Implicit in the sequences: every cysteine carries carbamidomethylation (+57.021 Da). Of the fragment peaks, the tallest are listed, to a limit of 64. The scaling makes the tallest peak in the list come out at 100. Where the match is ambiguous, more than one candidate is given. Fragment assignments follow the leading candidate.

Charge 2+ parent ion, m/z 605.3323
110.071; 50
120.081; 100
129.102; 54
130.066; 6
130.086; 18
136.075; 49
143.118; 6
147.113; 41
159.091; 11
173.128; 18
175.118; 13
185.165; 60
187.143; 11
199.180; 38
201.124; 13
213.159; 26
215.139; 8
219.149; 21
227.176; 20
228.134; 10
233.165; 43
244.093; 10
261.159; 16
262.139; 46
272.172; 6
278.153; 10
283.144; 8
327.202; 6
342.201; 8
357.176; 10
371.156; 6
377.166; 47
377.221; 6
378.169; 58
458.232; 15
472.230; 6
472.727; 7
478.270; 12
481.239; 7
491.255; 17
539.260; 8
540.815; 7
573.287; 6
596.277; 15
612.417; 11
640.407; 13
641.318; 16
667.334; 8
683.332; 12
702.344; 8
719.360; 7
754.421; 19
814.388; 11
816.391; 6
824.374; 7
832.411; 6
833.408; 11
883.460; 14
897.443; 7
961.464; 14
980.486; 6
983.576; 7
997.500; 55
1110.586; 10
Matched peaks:
- y1, 147.113
- y2, 278.153
- y3, 377.221
- y4, 478.270
- y6, 754.421
- y7, 883.460
- y8, 997.500
- y9, 1110.586
- b2, 213.159
- b3, 327.202
- y1-H2O, 129.102
- y1-NH3, 130.086
- a2, 185.165
- int. LNE, 357.176
- immonium Y, 136.075
Peptide call: VLNELYTVMK (99%)
Molecular formula: C55H92N12O16S; Precursor error: +2.1 ppm; Intensity explained: 32%; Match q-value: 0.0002; Precursor neutral mass: 1208.650 Da

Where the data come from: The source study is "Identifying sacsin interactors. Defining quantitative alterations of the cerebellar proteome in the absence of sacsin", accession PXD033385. Species listed for the study: Homo sapiens and Mus musculus. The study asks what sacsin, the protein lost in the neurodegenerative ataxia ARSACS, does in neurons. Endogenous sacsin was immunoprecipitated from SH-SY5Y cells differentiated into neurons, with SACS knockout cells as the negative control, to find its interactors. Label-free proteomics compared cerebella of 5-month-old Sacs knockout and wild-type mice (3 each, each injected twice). Sample conditions: strain: C57BL/6; material: cerebellum; genotype: Sacs knockout; extract: whole tissue lysate (8 M urea); method: Orbitrap Exploris 480. Digestion protease: trypsin. Fragmented by HCD.